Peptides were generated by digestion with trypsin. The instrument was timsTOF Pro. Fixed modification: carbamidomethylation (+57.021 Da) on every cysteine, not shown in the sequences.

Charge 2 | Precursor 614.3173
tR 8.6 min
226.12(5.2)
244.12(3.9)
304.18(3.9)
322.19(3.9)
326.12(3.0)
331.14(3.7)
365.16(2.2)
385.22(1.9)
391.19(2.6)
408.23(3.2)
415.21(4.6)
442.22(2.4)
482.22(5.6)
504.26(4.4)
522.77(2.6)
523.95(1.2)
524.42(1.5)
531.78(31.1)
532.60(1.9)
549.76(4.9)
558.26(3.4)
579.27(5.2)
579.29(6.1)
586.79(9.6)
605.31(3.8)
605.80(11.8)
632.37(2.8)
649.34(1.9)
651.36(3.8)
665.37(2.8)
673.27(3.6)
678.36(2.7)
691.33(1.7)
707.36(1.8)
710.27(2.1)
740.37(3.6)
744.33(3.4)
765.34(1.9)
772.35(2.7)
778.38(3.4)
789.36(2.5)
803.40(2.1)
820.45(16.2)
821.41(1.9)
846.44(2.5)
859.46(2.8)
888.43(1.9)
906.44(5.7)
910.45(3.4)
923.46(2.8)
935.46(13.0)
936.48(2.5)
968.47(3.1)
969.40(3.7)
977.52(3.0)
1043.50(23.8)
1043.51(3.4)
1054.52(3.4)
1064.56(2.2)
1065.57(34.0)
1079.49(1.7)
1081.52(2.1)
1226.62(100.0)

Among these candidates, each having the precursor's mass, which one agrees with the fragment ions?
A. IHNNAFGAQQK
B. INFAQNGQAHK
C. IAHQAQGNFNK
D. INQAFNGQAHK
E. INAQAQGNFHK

C, peptide IAHQAQGNFNK. Compare the matched b and y ions: 2 for A, 1 for B, 9 for C, 1 for D and 1 for E.

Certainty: secure, 99%
Fragment matches:
  244.12 y2-NH3
  304.18 b3-H2O
  322.19 b3
  391.19 y3-NH3
  408.23 y3
  504.26 b5-NH3
  579.29 y5
  605.31 precursor-H2O 2+
  605.80 precursor-NH3 2+
  649.34 b6
  707.36 y6
  778.38 y7
  906.44 y8
  1043.50 y9
  1081.52 b10